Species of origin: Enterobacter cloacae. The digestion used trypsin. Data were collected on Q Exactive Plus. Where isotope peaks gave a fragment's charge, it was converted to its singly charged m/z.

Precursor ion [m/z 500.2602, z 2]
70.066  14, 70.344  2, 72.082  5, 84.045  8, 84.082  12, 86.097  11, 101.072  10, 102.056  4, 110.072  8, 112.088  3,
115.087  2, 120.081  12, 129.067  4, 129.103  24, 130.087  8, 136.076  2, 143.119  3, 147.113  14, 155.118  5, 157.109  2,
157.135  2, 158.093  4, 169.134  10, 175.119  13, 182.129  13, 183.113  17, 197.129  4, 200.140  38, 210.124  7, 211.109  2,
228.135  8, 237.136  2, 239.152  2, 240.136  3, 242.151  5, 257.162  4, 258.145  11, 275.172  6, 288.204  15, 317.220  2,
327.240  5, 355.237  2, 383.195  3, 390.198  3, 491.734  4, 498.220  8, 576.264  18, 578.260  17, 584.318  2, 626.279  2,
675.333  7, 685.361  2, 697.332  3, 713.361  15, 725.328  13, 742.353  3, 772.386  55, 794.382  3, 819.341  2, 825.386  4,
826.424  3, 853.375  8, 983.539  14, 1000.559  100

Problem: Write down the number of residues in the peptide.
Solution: Residue count: 9.

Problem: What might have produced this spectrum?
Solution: QVPVGEDQK
Est. probability: 0.99

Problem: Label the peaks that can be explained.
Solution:
70.07: Imm-P
72.08: Imm-V
84.05: Imm-E-H2O
84.08: Imm-K-NH3
101.07: a1
102.06: Imm-E
129.10: y1-H2O
130.09: y1-NH3
147.11: y1
200.14: a2
210.12: b2-H2O
211.11: b2-NH3
228.14: b2
257.16: y2-H2O
258.15: y2-NH3
275.17: y2
383.20: internal PVGE
390.20: y3
498.22: internal PVGED
576.26: y5
626.28: internal PVGEDQ
675.33: y6
772.39: y7

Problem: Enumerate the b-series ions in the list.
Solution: b2.

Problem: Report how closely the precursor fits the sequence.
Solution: m/z (calc) = 500.2589; error = +2.6 ppm.

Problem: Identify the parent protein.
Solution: Tryptophan--tRNA ligase (trpS, A0A4Q2E5H9), residues 143 to 151.